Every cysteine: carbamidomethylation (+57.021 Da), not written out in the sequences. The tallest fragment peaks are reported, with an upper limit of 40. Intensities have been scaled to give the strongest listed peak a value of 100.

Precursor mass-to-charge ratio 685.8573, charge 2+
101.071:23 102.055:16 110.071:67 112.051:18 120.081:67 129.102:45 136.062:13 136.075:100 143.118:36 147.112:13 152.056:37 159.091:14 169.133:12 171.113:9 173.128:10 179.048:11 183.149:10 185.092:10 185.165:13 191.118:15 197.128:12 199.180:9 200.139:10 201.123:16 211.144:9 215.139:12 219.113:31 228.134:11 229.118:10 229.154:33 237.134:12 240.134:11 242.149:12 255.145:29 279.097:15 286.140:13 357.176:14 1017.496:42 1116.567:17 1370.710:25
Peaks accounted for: y2 +HV (255.145) | b8 (1017.496) | b9 +V (1116.567) | y2-H2O (237.134) | p (1370.710) | internal ENL (357.176) | imm(E) (102.055) | imm(H) (110.071) | imm(F) (120.081)
Candidate sequences:
  RENLEFIDVHV	35%
Observed mass: 1369.700 Da

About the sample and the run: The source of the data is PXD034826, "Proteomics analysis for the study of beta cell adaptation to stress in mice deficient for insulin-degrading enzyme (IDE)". The analysed material came from Mus musculus. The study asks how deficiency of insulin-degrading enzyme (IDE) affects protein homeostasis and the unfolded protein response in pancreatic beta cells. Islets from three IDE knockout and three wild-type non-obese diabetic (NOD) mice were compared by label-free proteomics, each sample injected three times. Sample details: strain: NOD; material: pancreatic islets. The protease here was trypsin. Acquisition instrument: timsTOF. Charge deconvolution was applied to those fragments whose charge was readable.